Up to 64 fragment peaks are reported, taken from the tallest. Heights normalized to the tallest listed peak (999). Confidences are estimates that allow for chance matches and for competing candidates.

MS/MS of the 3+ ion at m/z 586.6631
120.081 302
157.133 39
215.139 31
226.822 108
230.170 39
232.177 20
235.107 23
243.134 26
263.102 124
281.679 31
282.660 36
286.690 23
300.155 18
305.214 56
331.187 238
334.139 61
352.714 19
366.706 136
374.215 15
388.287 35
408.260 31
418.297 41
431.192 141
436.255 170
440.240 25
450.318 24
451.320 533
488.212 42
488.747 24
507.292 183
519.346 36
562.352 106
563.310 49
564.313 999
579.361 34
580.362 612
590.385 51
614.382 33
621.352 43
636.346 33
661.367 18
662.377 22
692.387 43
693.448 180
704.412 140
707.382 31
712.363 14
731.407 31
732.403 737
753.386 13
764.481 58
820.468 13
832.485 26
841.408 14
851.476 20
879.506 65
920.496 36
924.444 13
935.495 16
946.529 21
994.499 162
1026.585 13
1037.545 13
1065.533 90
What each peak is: 451.320 y1, 580.362 y2, 693.448 y3, 764.481 y4, 879.506 y5, 1026.585 y6, 436.255 b1, 507.292 b2, 564.313 b3, 661.367 b4, 732.403 b5, 994.499 b7, 1065.533 b8, 562.352 y2-H2O, 281.679 y2-H2O++, 408.260 a1, 704.412 a5, 1037.545 a8, 215.139 LE-CO internal, 235.107 FD-CO internal, 243.134 LE internal, 263.102 FD internal, 300.155 DAL internal, 334.139 AFD internal, 431.192 PAFD internal, 120.081 immonium F, 305.214 cleaved tag
Proposed sequence: [+304.2071]-MAGPAFDALEK[+304.2071] (confidence 0.99)
Calculated monoisotopic mass: 1756.9679 Da
Precursor mass error: -0.2 ppm
Specificity: one end was not made by the enzyme
Stretches of unproven order: none

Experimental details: Enzyme used for proteolysis: trypsin. Instrument used: Orbitrap Fusion Lumos.